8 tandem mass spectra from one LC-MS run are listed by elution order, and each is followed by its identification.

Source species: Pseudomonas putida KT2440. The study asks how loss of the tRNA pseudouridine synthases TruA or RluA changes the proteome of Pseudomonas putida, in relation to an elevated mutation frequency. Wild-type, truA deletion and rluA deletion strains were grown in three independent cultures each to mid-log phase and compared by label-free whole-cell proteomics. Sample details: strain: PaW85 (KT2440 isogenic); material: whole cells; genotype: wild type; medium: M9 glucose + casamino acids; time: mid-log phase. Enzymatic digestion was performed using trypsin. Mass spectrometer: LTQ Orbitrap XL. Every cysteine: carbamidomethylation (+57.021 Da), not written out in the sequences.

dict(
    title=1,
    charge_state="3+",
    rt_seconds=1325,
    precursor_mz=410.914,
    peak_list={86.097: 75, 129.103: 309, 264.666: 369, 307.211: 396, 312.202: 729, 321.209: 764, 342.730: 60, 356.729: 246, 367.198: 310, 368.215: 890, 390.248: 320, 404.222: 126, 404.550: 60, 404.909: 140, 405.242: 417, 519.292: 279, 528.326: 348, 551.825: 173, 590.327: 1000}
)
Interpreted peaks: 519.29: y4; 590.33: y5; 528.33: b4; 264.67: b4++; 321.21: b5++; 356.73: b6++; 129.10: y1-H2O; 312.20: b5-H2O++; 404.91: parent-H2O+++; 405.24: parent-NH3+++; 86.10: imm(L/I)
Putative peptide: (ac)-MKLILAQPFK (good, 90%)

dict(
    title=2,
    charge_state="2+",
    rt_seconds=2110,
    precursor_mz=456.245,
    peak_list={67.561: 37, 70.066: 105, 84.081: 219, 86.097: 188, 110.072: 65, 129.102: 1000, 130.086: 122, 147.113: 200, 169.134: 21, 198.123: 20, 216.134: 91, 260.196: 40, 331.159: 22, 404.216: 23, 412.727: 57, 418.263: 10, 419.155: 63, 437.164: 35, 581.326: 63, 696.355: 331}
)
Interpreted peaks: 147.11: y1; 260.20: y2; 418.26: y4; 581.33: y5; 696.36: y6; 412.73: y7++; 216.13: b2; 331.16: b3; 129.10: y1-H2O; 130.09: y1-NH3; 404.22: y7-NH3++; 198.12: b2-H2O; 437.16: internal DYSA; 84.08: imm(K-NH3); 86.10: imm(L/I)
Putative peptide: SKDYSAIK (firm, 99%)

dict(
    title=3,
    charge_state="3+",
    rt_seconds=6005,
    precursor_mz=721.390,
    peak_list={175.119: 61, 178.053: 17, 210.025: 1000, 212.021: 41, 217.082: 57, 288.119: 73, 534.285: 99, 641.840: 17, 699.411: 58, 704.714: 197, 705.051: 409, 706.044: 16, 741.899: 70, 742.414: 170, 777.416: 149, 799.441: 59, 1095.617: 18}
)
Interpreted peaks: 175.12: y1; 742.41: y6; 534.29: y9++; 217.08: b2; 288.12: b3; 1095.62: b10
Putative peptide: SEALQLKPLDPNNPDVQKR (good, 90%)

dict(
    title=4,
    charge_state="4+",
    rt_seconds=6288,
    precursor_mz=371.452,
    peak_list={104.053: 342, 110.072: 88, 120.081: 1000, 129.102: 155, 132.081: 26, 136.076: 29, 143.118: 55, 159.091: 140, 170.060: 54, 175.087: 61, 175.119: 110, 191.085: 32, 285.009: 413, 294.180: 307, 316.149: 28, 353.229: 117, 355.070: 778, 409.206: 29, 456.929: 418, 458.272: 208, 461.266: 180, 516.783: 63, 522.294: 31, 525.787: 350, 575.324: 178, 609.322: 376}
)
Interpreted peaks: 175.12: y1; 353.23: y5++; 461.27: y7++; 525.79: y8++; 575.32: y9++; 516.78: y8-H2O++; 316.15: internal VES; 120.08: imm(F); 159.09: imm(W)
Putative peptide: FWVESEKRFVR (firm, 99%)

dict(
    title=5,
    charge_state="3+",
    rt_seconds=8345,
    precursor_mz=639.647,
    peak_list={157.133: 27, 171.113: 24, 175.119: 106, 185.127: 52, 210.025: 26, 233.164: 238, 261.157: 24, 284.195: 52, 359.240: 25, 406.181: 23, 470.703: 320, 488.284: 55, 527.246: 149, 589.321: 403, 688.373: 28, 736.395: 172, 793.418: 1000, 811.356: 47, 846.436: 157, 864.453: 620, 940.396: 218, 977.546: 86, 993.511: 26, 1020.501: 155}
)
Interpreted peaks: 175.12: y1; 359.24: y3; 488.28: y4; 589.32: y5; 736.40: y6; 793.42: y7; 864.45: y8; 977.55: y9; 811.36: b7; 406.18: b7++; 940.40: b8; 470.70: b8++; 527.25: b9++; 846.44: y8-H2O; 157.13: internal LA-CO; 185.13: internal LA
Putative peptide: HKEESAEELAGFTEALR (firm, 99%)

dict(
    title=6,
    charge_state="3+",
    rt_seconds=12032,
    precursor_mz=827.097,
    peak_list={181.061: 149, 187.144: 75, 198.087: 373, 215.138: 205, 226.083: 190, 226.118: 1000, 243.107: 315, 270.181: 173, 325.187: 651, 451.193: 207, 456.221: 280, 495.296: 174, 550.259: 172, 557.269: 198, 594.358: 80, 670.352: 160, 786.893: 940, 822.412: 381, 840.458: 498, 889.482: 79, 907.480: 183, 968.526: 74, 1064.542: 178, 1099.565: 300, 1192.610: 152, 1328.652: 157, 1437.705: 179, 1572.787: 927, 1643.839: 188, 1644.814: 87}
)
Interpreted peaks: 456.22: y4; 557.27: y5; 670.35: y6; 840.46: y8; 968.53: y9; 1099.57: y10; 1328.65: y12; 1572.79: y14; 786.89: y14++; 1643.84: y15; 822.41: y15++; 907.48: y17++; 243.11: b2; 226.08: b2-NH3; 451.19: b4-NH3; 550.26: b5-NH3; 889.48: b9-H2O; 187.14: internal LT-CO; 215.14: internal LT; 226.12: internal PQ; 270.18: internal VVA; 325.19: internal PQV; 495.30: internal PQVVA; 594.36: internal PQVVAV
Putative peptide: QNPQVVAVAPFTQMQGLLTHDGK (firm, 99%)

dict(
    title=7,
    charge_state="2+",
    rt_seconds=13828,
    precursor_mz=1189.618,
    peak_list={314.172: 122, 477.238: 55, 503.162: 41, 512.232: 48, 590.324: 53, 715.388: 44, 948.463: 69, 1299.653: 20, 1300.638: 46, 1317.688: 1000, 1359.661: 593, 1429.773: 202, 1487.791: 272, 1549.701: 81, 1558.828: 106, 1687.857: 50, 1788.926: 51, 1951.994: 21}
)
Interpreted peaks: 477.24: y5; 1317.69: y13; 1487.79: y15; 1558.83: y16; 1687.86: y17; 1951.99: y19; 314.17: b3; 590.32: b5; 948.46: b9; 1788.93: b17; 1300.64: y13-NH3
Putative peptide: LAEIYTEAGLPNGVFNVLTGSGR (good, 90%)

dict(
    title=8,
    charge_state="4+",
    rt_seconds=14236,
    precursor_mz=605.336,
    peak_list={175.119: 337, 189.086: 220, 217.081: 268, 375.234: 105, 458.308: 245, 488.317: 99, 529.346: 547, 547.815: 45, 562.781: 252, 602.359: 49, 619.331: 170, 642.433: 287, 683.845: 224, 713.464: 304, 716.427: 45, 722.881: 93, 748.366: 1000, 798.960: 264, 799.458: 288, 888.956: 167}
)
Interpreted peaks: 175.12: y1; 458.31: y4; 529.35: y5; 642.43: y6; 713.46: y7; 562.78: b9++; 619.33: b10++; 683.85: b11++; 748.37: b12++; 888.96: b15++
Putative peptide: QRRPDDWGLIEEPLALAAVLR (good, 90%)